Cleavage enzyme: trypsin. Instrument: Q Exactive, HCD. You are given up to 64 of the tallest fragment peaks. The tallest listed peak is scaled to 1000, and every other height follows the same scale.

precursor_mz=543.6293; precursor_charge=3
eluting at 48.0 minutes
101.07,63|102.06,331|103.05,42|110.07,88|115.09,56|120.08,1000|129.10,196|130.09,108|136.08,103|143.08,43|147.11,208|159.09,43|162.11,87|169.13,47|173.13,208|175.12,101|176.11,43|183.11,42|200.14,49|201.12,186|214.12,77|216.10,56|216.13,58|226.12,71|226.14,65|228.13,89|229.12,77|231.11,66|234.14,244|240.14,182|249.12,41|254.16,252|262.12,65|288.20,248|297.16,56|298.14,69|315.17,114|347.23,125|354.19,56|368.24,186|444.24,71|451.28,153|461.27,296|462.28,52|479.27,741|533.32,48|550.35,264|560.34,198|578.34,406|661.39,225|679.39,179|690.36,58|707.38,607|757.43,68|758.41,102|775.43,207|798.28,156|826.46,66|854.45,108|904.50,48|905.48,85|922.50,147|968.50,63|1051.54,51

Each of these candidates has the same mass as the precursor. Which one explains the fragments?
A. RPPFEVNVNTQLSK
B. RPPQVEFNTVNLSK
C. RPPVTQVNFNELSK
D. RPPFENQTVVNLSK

RPPQVEFNTVNLSK, labeled B.

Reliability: confident
Peaks accounted for:
147.11: y1
234.14: y2
347.23: y3
461.27: y4
560.34: y5
661.39: y6
775.43: y7
922.50: y8
1051.54: y9
254.16: b2
176.11: b3 2+
479.27: b4
240.14: b4 2+
578.34: b5
707.38: b6
354.19: b6 2+
854.45: b7
968.50: b8
129.10: y1-H2O
130.09: y1-NH3
216.13: y2-H2O
444.24: y4-NH3
757.43: y7-H2O
758.41: y7-NH3
905.48: y8-NH3
690.36: b6-NH3
451.28: a4
550.35: a5
679.39: a6
826.46: a7
173.13: TV-CO internal
183.11: TV-H2O internal
200.14: QV-CO internal
201.12: TV internal
214.12: VN internal
216.10: NT internal
226.12: PQ internal
228.13: QV internal
229.12: VE internal
262.12: FN internal
297.16: NTV-H2O internal
315.17: NTV internal
101.07: imm(Q)
102.06: imm(E)
120.08: imm(F)